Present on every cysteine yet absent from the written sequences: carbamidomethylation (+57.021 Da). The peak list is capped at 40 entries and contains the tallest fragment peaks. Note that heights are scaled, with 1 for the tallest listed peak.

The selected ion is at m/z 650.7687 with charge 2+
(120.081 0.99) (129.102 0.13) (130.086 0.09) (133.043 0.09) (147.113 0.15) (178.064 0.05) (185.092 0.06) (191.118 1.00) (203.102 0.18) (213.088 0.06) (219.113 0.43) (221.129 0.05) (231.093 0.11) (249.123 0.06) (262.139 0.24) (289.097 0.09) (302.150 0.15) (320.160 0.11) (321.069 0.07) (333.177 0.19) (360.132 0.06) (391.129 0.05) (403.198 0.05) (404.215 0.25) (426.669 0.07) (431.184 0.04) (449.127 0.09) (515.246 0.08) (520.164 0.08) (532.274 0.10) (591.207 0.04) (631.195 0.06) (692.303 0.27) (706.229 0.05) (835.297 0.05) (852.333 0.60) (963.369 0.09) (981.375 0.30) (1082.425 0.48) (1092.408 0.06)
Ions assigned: y1 +K 147.11 | y2 +D 262.14 | y3 +A 333.18 | y4 +A 404.22 | y5 +Q 532.27 | y6 +C 692.30 | y7 +C 852.33 | y7^2 426.67 | y8 +E 981.38 | y9 +T 1082.43 | b2 +AF 219.11 | b3 +T 320.16 | y1-H2O 129.10 | y1-NH3 130.09 | y5-NH3 515.25 | y8-H2O 963.37 | b3-H2O 302.15 | a2 191.12 | int. FT-CO 221.13 | int. FT 249.12 | int. CQ 289.10 | int. CC 321.07 | int. CQA 360.13 | int. TEC 391.13 | int. CCQ 449.13 | int. CCQA 520.16 | immonium F 120.08 | immonium C(cam) 133.04
Proposed peptides:
- AFTECCQAADK (prob. 99%)
Modifications: only the fixed ones
Chemical formula: C52H81N15O20S2
Calculated monoisotopic mass: 1299.5224 Da
Precursor mass error: +0.4 ppm
Intensity explained: 89%
Cleavages seen: 9 of 10
Neutral mass: 1299.523 Da
Stretches of unproven order: A1-F2

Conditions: The sample material stems from Homo sapiens. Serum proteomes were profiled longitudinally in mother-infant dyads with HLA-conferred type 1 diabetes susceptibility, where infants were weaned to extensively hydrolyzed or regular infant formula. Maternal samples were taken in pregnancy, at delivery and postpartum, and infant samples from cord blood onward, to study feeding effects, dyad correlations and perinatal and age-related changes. Sample conditions: material: cord blood serum; clinical group: HLA-conferred type 1 diabetes risk; time: birth. Digest: trypsin. Data were collected with HCD fragmentation on Q Exactive HF.